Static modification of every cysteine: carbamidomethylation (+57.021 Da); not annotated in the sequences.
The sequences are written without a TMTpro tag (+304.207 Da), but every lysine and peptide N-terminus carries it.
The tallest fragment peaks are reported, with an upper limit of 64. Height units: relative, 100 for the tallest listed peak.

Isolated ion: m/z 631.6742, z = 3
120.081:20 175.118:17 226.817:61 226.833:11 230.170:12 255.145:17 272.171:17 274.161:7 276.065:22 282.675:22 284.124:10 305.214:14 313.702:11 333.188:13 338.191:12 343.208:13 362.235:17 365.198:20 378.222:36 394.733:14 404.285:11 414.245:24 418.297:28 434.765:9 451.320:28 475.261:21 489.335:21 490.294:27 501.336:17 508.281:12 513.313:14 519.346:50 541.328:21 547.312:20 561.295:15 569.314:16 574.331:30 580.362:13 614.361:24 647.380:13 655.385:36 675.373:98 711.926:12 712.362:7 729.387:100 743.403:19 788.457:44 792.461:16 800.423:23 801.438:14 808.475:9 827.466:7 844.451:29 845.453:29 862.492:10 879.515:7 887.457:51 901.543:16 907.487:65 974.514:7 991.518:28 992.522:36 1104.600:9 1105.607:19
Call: LTLCDVSAPAVEASR
Reliability: 0.99
Next best: nothing close
Modifications: only the fixed ones
Error: +0.5 ppm
Explained intensity: 30%
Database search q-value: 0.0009
Precursor neutral mass: 1892.001 Da
Order taken from the database: L3-C4, P9-A10, V11-E12, A13-S14
Peak identities: 175.118 [y1], 333.188 [y3], 561.295 [y5], 729.387 [y7], 365.198 [y7 2+], 800.423 [y8], 887.457 [y9], 418.297 [b1], 519.346 [b2], 792.461 [b4], 907.487 [b5], 712.362 [y7-NH3], 501.336 [b2-H2O], 305.214 [cleaved tag]

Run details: Proteolysis: trypsin. Analysis was carried out on Orbitrap Fusion Lumos.